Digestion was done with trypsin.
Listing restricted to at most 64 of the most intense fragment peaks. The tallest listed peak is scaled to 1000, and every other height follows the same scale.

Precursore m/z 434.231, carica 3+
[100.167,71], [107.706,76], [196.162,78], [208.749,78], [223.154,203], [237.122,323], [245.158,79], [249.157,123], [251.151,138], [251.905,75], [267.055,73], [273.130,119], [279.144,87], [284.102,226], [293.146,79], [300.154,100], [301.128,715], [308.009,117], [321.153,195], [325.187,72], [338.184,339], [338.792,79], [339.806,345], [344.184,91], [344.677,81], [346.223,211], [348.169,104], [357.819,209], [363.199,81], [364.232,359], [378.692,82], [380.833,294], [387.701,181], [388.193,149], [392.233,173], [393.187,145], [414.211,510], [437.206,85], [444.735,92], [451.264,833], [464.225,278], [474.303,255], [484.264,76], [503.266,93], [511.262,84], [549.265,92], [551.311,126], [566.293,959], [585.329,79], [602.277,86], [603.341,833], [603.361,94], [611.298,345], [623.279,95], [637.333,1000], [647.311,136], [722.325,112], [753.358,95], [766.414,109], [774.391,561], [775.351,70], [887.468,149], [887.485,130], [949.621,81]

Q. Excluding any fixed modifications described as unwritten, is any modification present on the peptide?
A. No, there is none to report.

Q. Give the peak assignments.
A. 223.154 -> int. HI-CO | 251.151 -> int. HI | 273.130 -> a2+ | 300.154 -> int. ADI | 301.128 -> b2+ | 321.153 -> y2-NH3+ | 338.184 -> y2+ | 364.232 -> int. HII | 378.692 -> y6-H2O++ | 387.701 -> y6++ | 414.211 -> b3+ | 451.264 -> y3+ | 549.265 -> y4-NH3+ | 566.293 -> y4+ | 637.333 -> y5+ | 774.391 -> y6+ | 887.468 -> y7+

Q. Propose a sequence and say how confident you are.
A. YHIIHADIYR, confident

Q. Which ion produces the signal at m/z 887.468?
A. The ion at m/z 887.468 is y7+, corresponding to the last 7 residues (IHADIYR), charge 1+.

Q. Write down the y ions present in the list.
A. y2, y3, y4, y5, y6 and y7.

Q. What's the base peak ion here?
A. The peak at m/z 637.333 comes from y5+, that is, the last 5 residues (ADIYR), charge 1+.

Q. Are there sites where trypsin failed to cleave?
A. No, none.